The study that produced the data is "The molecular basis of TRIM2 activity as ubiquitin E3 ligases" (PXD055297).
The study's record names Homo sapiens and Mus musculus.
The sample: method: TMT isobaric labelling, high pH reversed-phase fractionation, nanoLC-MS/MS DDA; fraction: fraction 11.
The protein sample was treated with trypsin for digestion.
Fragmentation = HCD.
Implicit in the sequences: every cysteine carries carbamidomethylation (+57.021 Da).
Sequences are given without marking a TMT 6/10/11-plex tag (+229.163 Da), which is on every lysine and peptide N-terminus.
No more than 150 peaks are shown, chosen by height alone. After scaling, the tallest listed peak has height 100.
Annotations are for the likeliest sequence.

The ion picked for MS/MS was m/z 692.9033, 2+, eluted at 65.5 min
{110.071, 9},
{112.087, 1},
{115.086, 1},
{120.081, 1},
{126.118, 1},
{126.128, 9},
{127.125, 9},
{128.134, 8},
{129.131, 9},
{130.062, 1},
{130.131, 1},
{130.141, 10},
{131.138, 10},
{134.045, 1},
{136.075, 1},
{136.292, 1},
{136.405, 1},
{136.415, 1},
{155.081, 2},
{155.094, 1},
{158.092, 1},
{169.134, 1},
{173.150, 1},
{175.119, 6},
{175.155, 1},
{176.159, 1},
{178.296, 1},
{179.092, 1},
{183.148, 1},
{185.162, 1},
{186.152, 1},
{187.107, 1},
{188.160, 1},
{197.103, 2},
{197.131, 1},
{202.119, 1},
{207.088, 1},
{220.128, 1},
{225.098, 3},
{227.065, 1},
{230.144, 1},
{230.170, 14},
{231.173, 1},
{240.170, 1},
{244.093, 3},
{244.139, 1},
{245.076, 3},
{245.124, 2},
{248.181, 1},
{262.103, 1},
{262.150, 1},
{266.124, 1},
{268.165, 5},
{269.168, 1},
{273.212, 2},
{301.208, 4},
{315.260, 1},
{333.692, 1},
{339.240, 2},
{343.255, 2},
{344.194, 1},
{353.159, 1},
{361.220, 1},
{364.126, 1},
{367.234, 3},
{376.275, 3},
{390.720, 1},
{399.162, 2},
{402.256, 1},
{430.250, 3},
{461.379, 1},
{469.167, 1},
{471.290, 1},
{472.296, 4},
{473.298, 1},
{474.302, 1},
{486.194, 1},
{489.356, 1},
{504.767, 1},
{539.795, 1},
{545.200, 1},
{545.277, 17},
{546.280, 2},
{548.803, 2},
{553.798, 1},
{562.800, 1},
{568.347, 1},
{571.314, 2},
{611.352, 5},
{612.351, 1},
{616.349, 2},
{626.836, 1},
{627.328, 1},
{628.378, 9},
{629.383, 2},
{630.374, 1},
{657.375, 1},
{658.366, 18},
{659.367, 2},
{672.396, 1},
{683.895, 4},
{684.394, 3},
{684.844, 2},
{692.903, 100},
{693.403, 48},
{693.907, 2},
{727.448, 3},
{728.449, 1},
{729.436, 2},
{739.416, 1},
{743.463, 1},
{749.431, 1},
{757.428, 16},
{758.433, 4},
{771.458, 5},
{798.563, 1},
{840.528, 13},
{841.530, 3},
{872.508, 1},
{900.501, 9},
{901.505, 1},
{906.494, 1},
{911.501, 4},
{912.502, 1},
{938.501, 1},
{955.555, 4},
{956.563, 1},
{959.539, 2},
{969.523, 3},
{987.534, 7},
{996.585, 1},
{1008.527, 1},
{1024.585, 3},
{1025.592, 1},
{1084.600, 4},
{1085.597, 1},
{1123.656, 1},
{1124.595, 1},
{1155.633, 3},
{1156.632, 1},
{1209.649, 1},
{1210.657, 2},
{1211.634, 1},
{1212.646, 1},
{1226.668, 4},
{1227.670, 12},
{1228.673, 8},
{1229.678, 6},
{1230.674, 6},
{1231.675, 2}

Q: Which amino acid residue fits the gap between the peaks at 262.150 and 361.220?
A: A difference of 99.070 is observed; it matches valine (V), residue mass 99.068.

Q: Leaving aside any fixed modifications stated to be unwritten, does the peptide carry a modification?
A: No modifications to list.

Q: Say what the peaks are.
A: 692.903 precursor²⁺, 693.403 precursor²⁺ isotope, 658.366 b4, 545.277 b3, 757.428 b5, 230.170 whole tag, 840.528 y8, 131.138 tag reporter, 130.141 tag reporter, 628.378 y6, 127.125 tag reporter, 129.131 tag reporter, 126.128 tag reporter, 128.134 tag reporter, 175.119 y1, 268.165 int. PGL, 611.352 y6-NH3, 683.895 precursor-H2O²⁺, 911.501 b7, 301.208 b1, 758.433 b5 isotope, 1084.600 y10, 955.555 y9, 245.076 int. ED, 430.250 b2, 841.530 y8 isotope, 727.448 y7, 367.234 int. LVPG, 684.394 precursor-H2O²⁺ isotope, 1024.585 b8, 273.212 a1, 245.124 y2-NH3, 546.280 b3 isotope, 693.907 precursor²⁺ 2nd isotope, 155.081 int. PG, 729.436 a5, 629.383 y6 isotope, 659.367 b4 isotope, 402.256 a2, 262.150 y2, 158.092 y1-NH3, 1123.656 b9, 956.563 y9 isotope, 912.502 b7 isotope, 612.351 y6-NH3 isotope, 344.194 y3-NH3, 1085.597 y10 isotope, 187.107 int. VS, 361.220 y3, 1025.592 b8 isotope, 231.173 whole tag isotope, 126.118 tag reporter, 728.449 y7 isotope, 739.416 b5-H2O, 130.131 tag reporter, 112.087 imm(R-NH3), 269.168 int. PGL isotope, 227.065 int. ED-H2O, 244.139 y2-H2O

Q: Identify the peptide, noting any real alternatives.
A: AEDLVPGLVSR
How sure: secure

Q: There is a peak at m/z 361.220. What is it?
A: Assignment for m/z 361.220: y3, i.e. the last 3 residues (VSR), charge 1+.

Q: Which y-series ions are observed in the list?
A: y1, y2, y3, y6, y7, y8, y9 and y10.

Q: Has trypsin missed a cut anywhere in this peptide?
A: None present.

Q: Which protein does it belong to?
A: tRNA (uracil-5-)-methyltransferase homolog A (Trmt2a, Q8BNV1, Mus musculus), residues 479 to 489.